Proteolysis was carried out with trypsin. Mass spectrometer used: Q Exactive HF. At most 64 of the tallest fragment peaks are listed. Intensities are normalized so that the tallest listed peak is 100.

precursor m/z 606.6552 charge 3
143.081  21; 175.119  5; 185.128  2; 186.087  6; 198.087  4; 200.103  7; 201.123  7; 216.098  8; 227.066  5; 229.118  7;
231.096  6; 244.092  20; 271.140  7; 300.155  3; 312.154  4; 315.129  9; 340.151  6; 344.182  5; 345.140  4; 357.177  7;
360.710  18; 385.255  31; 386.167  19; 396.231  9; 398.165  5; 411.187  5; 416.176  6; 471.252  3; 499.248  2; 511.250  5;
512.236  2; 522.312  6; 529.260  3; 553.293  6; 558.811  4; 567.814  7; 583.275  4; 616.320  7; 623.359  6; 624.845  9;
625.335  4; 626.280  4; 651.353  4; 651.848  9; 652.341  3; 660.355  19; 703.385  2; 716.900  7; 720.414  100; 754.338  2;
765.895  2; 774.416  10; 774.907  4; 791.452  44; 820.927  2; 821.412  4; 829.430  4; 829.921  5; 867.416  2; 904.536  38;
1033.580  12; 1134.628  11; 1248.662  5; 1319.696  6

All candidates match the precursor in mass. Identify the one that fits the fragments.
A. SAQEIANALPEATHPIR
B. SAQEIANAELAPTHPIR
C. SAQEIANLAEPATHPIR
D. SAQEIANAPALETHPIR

Option B, SAQEIANAELAPTHPIR.

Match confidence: 99%
Fragment assignments:
  175.119 y1
  185.128 int(IA)
  186.087 int(AN)
  200.103 int(AQ)
  315.129 int(NAE)
  360.710 y6++
  385.255 y3
  386.167 int(ANAE)
  396.231 y7++
  398.165 b4-H2O
  416.176 b4
  511.250 b5-H2O
  512.236 b5-NH3
  522.312 y4
  529.260 b5
  583.275 b6-NH3
  623.359 y5
  703.385 y6-NH3
  720.414 y6
  791.452 y7
  904.536 y8
  1033.580 y9